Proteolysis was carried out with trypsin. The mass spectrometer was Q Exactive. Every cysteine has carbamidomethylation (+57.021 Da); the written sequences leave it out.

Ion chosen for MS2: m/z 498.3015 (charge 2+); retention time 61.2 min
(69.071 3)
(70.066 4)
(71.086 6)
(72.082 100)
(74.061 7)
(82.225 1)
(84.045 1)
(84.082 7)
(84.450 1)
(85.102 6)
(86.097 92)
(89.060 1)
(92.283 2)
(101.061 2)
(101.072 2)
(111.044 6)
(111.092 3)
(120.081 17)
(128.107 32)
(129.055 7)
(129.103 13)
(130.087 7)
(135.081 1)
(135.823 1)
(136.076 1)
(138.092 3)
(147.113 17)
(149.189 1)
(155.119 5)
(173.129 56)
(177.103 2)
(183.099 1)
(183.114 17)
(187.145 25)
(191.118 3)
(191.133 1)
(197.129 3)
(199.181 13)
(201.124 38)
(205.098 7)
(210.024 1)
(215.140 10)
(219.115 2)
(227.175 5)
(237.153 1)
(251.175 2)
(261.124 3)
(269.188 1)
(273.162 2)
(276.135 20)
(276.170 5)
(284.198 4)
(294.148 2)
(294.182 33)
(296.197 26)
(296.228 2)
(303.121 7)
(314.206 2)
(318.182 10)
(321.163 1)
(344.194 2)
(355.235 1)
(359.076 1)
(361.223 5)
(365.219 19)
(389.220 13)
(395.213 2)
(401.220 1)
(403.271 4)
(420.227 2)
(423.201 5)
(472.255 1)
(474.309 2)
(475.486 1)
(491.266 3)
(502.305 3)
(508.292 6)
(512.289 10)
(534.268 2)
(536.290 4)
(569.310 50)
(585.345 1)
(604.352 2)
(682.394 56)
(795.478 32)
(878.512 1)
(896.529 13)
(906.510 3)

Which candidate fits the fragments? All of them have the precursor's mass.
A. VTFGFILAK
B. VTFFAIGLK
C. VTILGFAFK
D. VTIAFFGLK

Final answer: C, VTILGFAFK. The b and y ion matches total 5 for A, 5 for B, 10 for C and 6 for D.

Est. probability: 99%
Labelled peaks:
imm. V: 72.082
imm. T: 74.061
imm. K-NH3: 84.082
imm. L/I: 86.097
imm. F: 120.081
y1-H2O: 129.103
y1-NH3: 130.087
y1: 147.113
a2: 173.129
internal GF-CO: 177.103
b2-H2O: 183.114
internal TI-CO: 187.145
internal FA-CO: 191.118
internal TI-H2O: 197.129
internal IL-CO: 199.181
b2: 201.124
internal GF: 205.098
internal TI: 215.140
internal FA: 219.115
internal IL: 227.175
internal GFA: 276.135
y2-H2O: 276.170
internal ILG: 284.198
y2: 294.182
b3-H2O: 296.197
b3: 314.206
internal LGF: 318.182
y3: 365.219
internal LGFA: 389.220
internal GFAF: 423.201
y4: 512.289
y5: 569.310
y6: 682.394
y7: 795.478
y8-H2O: 878.512
y8: 896.529